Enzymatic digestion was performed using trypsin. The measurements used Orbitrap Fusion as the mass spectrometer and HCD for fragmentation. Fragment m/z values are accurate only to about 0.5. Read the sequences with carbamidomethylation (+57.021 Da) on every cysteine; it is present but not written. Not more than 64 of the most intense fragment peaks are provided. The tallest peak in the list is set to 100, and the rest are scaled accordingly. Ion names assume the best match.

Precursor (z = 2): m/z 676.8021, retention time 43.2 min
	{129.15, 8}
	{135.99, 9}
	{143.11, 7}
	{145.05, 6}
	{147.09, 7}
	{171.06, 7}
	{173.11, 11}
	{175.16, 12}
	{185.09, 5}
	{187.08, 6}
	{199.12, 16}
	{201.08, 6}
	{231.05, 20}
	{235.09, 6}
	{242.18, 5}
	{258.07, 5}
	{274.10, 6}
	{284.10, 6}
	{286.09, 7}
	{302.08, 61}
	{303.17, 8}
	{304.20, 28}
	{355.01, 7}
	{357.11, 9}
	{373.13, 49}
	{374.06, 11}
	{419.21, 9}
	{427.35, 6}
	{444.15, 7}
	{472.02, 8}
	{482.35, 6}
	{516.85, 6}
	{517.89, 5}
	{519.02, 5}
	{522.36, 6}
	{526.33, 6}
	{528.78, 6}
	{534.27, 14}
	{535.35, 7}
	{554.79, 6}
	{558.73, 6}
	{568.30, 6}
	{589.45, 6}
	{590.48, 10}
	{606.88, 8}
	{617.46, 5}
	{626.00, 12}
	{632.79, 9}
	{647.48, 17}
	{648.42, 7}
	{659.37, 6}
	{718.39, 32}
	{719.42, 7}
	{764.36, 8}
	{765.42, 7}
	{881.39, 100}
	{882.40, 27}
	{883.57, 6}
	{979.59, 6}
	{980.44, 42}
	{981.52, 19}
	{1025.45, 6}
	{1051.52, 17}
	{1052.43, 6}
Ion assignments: y1 +R (175.16), y2 +E (304.20), y3 +D (419.21), y4 +D (534.27), y5 +L (647.48), y6 +A (718.39), y7 +Y (881.39), y8 +V (980.44), y9 +A (1051.52), y9(2+) (526.33), b2 +DD (231.05), b3 +A (302.08), b4 +A (373.13), y2-H2O (286.09), b3-H2O (284.10), a3 (274.10), a5 (444.15), imm Y (135.99), b4 M+1 (374.06), y5 M+1 (648.42), y6 M+1 (719.42), y7 M+1 (882.40), y8 M+1 (981.52), y9 M+1 (1052.43)
First choice: DDAAVYALDDER [confident, 99%]
Mods: none
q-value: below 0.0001